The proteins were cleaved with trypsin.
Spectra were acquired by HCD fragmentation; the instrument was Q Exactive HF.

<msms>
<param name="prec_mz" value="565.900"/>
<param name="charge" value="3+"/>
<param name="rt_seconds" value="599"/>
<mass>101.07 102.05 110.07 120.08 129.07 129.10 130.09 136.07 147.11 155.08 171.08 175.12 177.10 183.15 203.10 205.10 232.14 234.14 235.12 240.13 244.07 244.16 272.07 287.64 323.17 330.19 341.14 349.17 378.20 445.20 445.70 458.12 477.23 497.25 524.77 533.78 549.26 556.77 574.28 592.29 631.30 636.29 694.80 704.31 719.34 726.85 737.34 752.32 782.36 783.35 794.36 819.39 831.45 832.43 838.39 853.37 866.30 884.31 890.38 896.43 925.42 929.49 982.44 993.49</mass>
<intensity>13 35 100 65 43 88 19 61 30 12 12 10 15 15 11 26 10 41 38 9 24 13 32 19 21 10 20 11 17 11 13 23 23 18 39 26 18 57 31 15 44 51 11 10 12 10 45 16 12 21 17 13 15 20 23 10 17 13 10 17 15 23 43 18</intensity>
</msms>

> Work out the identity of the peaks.
147.11  y1 +K
234.14  y2 +S
349.17  y3 +D
477.23  y5 +GA
574.28  y6 +P
287.64  y6++
631.30  y7 +G
794.36  y8 +Y
982.44  y10 +ST
129.10  y1-H2O
130.09  y1-NH3
694.80  y14-H2O++
272.07  b2-H2O
884.31  b8-H2O
102.05  a1
341.14  PGAD internal
110.07  imm. H
136.07  imm. Y

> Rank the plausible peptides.
EC[+57.0215]EGTHSTYGPGADSK
Reliability: confident